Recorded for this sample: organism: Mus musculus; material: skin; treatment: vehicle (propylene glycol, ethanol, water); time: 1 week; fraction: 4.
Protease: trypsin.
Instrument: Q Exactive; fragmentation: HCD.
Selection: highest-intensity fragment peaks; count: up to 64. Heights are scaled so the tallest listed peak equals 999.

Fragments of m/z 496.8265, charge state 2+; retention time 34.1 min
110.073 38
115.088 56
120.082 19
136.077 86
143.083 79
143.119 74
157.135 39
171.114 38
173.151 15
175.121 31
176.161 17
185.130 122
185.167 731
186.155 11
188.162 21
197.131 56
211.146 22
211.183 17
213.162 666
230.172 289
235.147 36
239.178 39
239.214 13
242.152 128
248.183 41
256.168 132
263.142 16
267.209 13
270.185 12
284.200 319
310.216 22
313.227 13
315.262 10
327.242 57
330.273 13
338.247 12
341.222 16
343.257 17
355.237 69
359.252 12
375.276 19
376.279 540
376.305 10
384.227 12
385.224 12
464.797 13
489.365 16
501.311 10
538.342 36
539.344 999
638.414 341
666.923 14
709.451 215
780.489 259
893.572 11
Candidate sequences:
- VLAAVYK[TMT6plex] [0.99]
Calculated monoisotopic mass: 991.6269 Da; Precursor error: +11.6 ppm; Bonds covered: 6 of 6; Neutral mass: 991.638 Da
Assigned peaks:
y1: 376.279
y2: 539.344
y3: 638.414
y4: 709.451
y5: 780.489
y6: 893.572
b2: 213.162
b3: 284.200
b4: 355.237
y1-NH3: 359.252
a2: 185.167
a4: 327.242
int. AA-CO: 115.088
int. AA: 143.083
int. AV-CO: 143.119
int. LA-CO: 157.135
int. AV: 171.114
int. LA: 185.130
int. VY-CO: 235.147
int. AAV: 242.152
int. LAA: 256.168
int. VY: 263.142
immonium Y: 136.077
whole tag: 230.172